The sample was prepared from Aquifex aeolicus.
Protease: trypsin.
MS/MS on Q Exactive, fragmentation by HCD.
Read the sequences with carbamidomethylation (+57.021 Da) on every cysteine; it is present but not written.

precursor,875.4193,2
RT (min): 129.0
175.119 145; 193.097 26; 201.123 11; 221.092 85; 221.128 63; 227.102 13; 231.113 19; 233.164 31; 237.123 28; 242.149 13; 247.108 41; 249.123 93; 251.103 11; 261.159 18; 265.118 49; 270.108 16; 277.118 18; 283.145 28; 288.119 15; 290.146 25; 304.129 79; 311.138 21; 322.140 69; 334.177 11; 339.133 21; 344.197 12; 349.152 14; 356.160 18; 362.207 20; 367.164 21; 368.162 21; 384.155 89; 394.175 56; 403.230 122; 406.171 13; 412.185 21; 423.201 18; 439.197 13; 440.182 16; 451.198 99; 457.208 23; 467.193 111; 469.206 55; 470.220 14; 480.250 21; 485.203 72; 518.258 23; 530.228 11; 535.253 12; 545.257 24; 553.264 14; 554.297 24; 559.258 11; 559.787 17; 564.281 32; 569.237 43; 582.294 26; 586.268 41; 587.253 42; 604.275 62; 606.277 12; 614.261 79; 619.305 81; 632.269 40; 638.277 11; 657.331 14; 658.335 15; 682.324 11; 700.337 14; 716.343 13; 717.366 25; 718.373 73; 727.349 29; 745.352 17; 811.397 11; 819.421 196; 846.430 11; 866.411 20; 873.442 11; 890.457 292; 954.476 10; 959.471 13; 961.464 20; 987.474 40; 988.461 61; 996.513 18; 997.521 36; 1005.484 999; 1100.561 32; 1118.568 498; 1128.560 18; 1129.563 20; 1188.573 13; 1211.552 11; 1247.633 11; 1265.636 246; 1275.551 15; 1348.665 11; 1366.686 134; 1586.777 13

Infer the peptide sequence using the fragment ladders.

Precursor m/z = 875.4193, charge = 2+, neutral mass = 1748.824 Da.

y ladder (C-terminus first), start = water + proton (19.018):
y1 175.119: +156.101 = R
y2 290.146: +115.027 = D
y3 403.230: +113.084 = L/I
y4 518.258: +115.028 = D
y5 619.305: +101.047 = T
y6 718.373: +99.068 = V
y7 819.421: +101.048 = T
y8 890.457: +71.036 = A
y9 1005.484: +115.027 = maybe D
y10 1118.568: +113.084 = L/I
y11 1265.636: +147.068 = F
y12 1366.686: +101.050 = T
y14 1586.777: +220.091 = maybe G + Y; order not shown
Remaining mass between the last y ion and MH+: 163.05 = Y

From a start of one proton (1.007), the b ions read from the N-terminal end:
b2 221.092: +220.085 = maybe G + Y; order not shown
b3 384.155: +163.063 = Y
b4 485.203: +101.048 = T
b5 632.269: +147.066 = F
b6 745.352: +113.083 = L/I

From b 221.092, y 1586.777 and the neutral mass: 57.03 = G

Combined: YGYTFL[gap 115.027]ATVTDLDR. These steps give only the mass of each gap. L is written for L/I.

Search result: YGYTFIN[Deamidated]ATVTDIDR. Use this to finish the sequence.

115.027 Da is N[Deamidated], whose residues add up to 115.027.
The peptide's calculated mass is 1748.826 Da.

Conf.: 99%
Matched peaks:
mz,ion
1005.484,y9
1118.568,y10
890.457,y8
1265.636,y11
819.421,y7
175.119,y1
1366.686,y12
403.230,y3
467.193,b4-H2O
249.123,internal-TF
384.155,b3
221.092,b2
619.305,y5
304.129,internal-GYT-H2O
614.261,b5-H2O
718.373,y6
485.203,b4
322.140,internal-GYT
221.128,internal-TF-CO
604.275,a5
988.461,y9-NH3
394.175,internal-YTF-H2O
469.206,internal-GYTF
265.118,internal-YT
247.108,internal-YT-H2O
632.269,b5
987.474,y9-H2O
1100.561,y10-H2O
233.164,internal-FI-CO
727.349,b6-H2O
237.123,internal-YT-CO
193.097,a2
290.146,y2
717.366,a6
518.258,y4
457.208,a4
412.185,internal-YTF
362.207,internal-TFI
866.411,precursor-H2O^2
231.113,internal-TF-H2O
261.159,internal-FI
356.160,a3
559.787,y10^2
745.352,b6
270.108,internal-N[Deamidated]AT-H2O
288.119,internal-N[Deamidated]AT
1586.777,y14
344.197,internal-TFI-H2O
1348.665,y12-H2O
1247.633,y11-H2O
201.123,internal-TV